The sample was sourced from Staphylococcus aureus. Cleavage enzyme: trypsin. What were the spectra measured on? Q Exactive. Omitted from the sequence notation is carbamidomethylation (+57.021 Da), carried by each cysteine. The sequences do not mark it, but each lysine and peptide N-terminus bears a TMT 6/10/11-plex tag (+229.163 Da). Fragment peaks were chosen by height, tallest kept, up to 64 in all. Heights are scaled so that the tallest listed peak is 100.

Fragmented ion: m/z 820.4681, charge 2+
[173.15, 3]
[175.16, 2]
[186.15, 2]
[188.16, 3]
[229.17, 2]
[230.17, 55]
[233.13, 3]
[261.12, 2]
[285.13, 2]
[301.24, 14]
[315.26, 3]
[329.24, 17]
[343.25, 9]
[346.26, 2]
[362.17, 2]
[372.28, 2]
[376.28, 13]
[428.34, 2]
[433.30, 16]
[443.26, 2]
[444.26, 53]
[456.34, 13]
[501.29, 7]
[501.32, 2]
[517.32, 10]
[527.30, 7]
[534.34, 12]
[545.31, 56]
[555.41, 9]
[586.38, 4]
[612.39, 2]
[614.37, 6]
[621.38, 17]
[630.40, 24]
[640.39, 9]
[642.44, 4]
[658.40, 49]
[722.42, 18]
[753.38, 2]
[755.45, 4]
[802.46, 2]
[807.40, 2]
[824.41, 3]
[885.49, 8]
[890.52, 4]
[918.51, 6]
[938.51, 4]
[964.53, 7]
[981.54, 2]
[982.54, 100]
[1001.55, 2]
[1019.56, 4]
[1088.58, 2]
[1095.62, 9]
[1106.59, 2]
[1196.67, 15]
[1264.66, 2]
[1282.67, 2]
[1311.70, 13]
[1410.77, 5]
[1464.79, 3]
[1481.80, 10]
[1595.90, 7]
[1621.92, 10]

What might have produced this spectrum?
VDTLPYTSTGK [confident, 99%]

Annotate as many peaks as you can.
- 230.17: whole tag
- 233.13: internal PY-CO
- 261.12: internal PY
- 301.24: a1+
- 329.24: b1+
- 362.17: internal PYT
- 376.28: y1+
- 433.30: y2+
- 444.26: b2+
- 517.32: a3+
- 527.30: b3-H2O+
- 534.34: y3+
- 545.31: b3+
- 621.38: y4+
- 630.40: a4+
- 640.39: b4-H2O+
- 658.40: b4+
- 722.42: y5+
- 755.45: b5+
- 885.49: y6+
- 890.52: a6+
- 918.51: b6+
- 964.53: y7-H2O+
- 982.54: y7+
- 1001.55: b7-H2O+
- 1019.56: b7+
- 1088.58: b8-H2O+
- 1095.62: y8+
- 1106.59: b8+
- 1196.67: y9+
- 1264.66: b10+
- 1311.70: y10+

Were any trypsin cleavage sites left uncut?
No site was missed.

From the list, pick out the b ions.
b1, b2, b3, b4, b5, b6, b7, b8 and b10.

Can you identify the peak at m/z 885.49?
m/z 885.49 is due to y6+, that is, the last 6 residues (YTSTGK), charge 1+.

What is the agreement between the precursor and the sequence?
m/z calculated: 820.4690. Resulting error: -1.1 ppm.